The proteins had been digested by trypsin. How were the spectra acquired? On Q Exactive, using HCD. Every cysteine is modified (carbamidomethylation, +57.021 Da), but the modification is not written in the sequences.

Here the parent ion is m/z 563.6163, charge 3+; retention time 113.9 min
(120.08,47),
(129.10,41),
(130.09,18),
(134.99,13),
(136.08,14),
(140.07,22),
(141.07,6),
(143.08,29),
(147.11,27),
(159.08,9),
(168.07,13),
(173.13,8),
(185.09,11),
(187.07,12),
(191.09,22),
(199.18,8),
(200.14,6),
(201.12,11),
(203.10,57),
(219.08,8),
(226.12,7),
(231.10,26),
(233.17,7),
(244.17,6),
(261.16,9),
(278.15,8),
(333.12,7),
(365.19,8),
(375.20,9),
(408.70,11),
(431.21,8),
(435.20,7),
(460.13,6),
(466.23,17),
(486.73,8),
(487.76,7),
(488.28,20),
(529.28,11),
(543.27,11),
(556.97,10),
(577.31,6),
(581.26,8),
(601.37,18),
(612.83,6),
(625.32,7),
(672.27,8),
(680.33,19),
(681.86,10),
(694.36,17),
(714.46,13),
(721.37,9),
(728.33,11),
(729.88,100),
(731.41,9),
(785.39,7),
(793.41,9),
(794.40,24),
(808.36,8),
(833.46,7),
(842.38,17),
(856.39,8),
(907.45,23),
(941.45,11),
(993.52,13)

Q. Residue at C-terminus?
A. That is lysine (K).

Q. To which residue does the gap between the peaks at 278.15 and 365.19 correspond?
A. That is a gap of 87.04, so it matches serine (S) (residue mass 87.03).

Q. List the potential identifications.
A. TQ[Deamidated]AYRLVQFDTSMK (prob. 0.99)

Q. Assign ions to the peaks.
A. F immonium = 120.08, y1-H2O = 129.10, y1-NH3 = 130.09, Y immonium = 136.08, y1 = 147.11, internal SM-CO = 191.09, a2 = 203.10, internal SM = 219.08, b2 = 231.10, y2 = 278.15, y3 = 365.19, y4 = 466.23, internal LVQF = 488.28, y5 = 581.26, y10++ = 612.83, y11++ = 694.36, y6 = 728.33, y12++ = 729.88, y13-H2O++ = 785.39, y13++ = 794.40, b7 = 833.46, y7 = 856.39

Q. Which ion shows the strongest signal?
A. m/z 729.88 corresponds to y12++, i.e. the last 12 residues (AYRLVQFDTSMK), charge 2+.

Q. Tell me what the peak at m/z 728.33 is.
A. The m/z 728.33 peak is y6, meaning the last 6 residues (FDTSMK), charge 1+.